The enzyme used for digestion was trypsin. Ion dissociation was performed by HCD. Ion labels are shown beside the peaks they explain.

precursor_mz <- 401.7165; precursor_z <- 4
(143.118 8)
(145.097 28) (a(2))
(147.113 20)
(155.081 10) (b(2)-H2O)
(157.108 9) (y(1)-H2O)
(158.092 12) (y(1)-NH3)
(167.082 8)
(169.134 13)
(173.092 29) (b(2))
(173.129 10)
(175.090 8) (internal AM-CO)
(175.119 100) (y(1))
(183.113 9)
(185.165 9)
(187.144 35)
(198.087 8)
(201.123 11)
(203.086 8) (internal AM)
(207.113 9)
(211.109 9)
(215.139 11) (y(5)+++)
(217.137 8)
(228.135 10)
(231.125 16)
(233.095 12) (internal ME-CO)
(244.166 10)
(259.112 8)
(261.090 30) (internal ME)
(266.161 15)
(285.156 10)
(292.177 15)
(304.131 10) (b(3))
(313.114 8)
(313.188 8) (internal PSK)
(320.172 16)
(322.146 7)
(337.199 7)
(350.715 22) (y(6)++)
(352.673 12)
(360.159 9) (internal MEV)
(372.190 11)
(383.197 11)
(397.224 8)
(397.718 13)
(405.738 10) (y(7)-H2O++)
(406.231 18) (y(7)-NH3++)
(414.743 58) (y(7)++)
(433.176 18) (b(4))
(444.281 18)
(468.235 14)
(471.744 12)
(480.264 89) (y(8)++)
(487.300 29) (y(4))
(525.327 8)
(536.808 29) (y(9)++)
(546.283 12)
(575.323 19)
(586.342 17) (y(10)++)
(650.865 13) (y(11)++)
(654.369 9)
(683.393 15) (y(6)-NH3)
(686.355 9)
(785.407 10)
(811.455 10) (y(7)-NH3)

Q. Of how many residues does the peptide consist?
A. Peptide length = 14 residues.

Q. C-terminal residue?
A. Arginine, i.e. R.

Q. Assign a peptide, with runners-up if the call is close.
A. TAMEVLMQGRPSKR
Match probability: 99%

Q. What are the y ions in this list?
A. y1, y4, y5, y6, y7, y8, y9, y10 and y11.